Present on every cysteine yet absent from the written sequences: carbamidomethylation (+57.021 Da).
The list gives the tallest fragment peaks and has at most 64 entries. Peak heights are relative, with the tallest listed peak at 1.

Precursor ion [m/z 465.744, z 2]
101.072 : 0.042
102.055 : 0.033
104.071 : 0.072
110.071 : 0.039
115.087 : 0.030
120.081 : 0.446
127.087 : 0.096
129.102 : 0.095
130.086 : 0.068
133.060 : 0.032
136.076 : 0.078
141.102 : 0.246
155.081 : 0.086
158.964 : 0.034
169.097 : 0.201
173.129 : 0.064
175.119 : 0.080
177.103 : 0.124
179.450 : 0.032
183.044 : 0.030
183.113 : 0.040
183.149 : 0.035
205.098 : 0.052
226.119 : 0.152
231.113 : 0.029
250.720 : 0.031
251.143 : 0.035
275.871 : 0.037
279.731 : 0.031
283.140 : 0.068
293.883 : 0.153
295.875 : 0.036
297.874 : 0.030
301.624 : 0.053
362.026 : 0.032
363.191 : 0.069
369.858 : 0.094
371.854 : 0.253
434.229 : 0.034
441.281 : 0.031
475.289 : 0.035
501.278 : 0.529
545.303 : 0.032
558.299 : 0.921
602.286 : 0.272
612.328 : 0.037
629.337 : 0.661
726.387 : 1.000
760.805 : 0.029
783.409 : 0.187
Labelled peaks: y8 (726.387) | y6 (558.299) | y7 (629.337) | y5 (501.278) | immonium F (120.081) | int. PA-CO (141.102) | int. PA (169.097) | y9 (783.409) | int. GPA (226.119) | a2 (177.103) | int. GP-CO (127.087) | int. GP (155.081) | y1 (175.119) | int. GPAG (283.140) | b2 (205.098) | y5²⁺ (251.143)
Best match: FGPAGPAGTR (confidence 99%)
Chemical formula: C41H63N13O12
Calculated mass: 929.4719 Da
Share of listed intensity explained: 71%
Cleavages seen: 6 of 9
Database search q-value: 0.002
Peptide ends: one end was not made by the enzyme
Order not shown by the fragments: P6-T9

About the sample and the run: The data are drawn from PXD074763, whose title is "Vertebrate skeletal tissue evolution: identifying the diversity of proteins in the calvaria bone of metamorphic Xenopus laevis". organism=Xenopus laevis. Sample details: material: calvaria bone (frontoparietal); time: stage NF60 (metamorphic tadpole). enzyme=trypsin. Tandem mass spectra were obtained on Q Exactive HF-X. Where isotope peaks gave a fragment's charge, it was converted to its singly charged m/z.